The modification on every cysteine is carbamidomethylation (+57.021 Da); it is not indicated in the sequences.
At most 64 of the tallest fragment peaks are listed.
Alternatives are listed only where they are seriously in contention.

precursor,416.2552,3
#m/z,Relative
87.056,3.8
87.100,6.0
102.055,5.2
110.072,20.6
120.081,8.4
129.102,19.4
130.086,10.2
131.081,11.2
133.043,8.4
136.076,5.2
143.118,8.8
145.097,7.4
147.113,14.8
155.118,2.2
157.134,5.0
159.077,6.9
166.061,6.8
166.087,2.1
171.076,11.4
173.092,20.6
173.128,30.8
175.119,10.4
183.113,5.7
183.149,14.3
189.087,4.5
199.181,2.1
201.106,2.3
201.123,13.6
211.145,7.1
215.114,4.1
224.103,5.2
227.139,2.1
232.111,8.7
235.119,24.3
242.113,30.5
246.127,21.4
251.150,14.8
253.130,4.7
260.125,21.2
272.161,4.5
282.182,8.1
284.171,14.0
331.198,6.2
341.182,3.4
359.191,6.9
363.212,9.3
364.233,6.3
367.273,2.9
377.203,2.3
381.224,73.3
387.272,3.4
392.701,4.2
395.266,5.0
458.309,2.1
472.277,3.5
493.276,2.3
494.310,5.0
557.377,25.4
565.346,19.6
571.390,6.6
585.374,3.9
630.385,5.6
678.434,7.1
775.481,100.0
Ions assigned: 775.481 = y7, 381.224 = y3, 173.128 = a2, 242.113 = int(STA-H2O), 235.119 = int(PH), 260.125 = int(STA), 173.092 = int(TA), 110.072 = immonium H, 565.346 = y5, 129.102 = y1-H2O, 147.113 = y1, 183.149 = int(PL-CO), 284.171 = y2, 201.123 = b2, 171.076 = int(ST-H2O), 130.086 = y1-NH3, 363.212 = y3-H2O, 282.182 = int(PLA), 145.097 = int(TA-CO), 678.434 = y6, 211.145 = int(PL), 359.191 = int(STAV), 183.113 = b2-H2O, 494.310 = y4, 395.266 = int(PLAI), 189.087 = int(ST), 272.161 = int(TAV), 472.277 = b5
Putative peptide: ISTAVPLAIPHK (very high)
Modifications: none
Cleavages seen: 8 of 11
Protein match: Steroid 21-hydroxylase (NEMVEDRAFT_v1g234969, A7S5T4)
Position in protein: 361-372
Taxon: Nematostella vectensis
Residues the ladder does not order: I1-S2, T3-V5

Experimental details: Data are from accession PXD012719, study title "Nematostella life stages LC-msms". The biological material was derived from Nematostella vectensis. Digestion was done with trypsin. Analysis was carried out on Q Exactive. The software merged each recognised isotope cluster into one peak at charge 1.